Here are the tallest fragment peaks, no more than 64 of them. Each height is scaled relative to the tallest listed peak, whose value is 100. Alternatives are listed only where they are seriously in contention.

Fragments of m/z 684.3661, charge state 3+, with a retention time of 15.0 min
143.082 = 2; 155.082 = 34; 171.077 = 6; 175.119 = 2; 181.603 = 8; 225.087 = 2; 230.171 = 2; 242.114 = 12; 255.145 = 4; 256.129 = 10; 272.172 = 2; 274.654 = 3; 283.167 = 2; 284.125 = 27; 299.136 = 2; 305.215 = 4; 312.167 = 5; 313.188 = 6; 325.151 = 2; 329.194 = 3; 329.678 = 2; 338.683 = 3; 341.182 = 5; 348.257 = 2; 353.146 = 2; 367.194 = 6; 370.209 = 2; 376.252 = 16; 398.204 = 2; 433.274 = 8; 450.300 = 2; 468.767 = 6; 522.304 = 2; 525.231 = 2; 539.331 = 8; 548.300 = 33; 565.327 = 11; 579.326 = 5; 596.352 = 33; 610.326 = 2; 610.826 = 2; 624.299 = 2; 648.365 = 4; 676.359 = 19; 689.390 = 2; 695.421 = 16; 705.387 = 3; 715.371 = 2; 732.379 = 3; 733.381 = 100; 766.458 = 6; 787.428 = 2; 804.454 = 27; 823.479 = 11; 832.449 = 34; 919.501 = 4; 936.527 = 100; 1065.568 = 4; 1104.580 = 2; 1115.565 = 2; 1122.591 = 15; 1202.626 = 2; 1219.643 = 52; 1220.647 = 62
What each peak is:
y1+ +R 175.119
y2+ +P 272.172
y3+ +G 329.194
y5+ +PL 539.331
y6+ +G 596.352
y7+ +V 695.421
y8+ +A 766.458
y9+ +G 823.479
y10+ +P(ox) 936.527
y10++ 468.767
y11+ +E 1065.568
y12+ +G 1122.591
y13+ +P 1219.643
y13++ 610.326
b1+ +(tmtpro)-A 376.252
b2+ +G 433.274
b3+ +D 548.300
b4+ +Q 676.359
b5+ +G 733.381
b6+ +V 832.449
b9+ +PGE 1115.565
y2-NH3+ 255.145
y3-NH3+ 312.167
y5-NH3+ 522.304
y6-NH3+ 579.326
y10-NH3+ 919.501
y12-H2O+ 1104.580
y13-NH3+ 1202.626
b5-H2O+ 715.371
a1+ 348.257
a4+ 648.365
a5+ 705.387
a6+ 804.454
internal-P(ox)G-CO 143.082
internal-PG 155.082
internal-P(ox)G 171.077
internal-P(ox)GA 242.114
internal-PGE 284.125
internal-P(ox)GAV 341.182
internal-P(ox)GAVG 398.204
internal-PGEP(ox)GA 525.231
tag ion 305.215
y13++ M+1 610.826
y13+ M+1 1220.647
Shortlist:
1) (tmtpro)-AGDQGVPGEP(ox)GAVGPLGPR	fairly confident
Modifications: a TMTpro tag on the N-terminus and oxidation on P10 | Elemental formula: C82[13C]7H144N24[15N]2O29 | Mass error: -0.2 ppm | Matched intensity: 91% | Cleavages seen: 17 of 18 | Protein match: Collagen alpha-2(V) chain (Col5a2, Q3U962) | Position in protein: 690-708

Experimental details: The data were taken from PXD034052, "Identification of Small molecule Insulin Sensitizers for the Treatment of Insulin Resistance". The origin of the sample is Mus musculus. The proteins underwent trypsin digestion. These are HCD spectra acquired on Orbitrap Eclipse.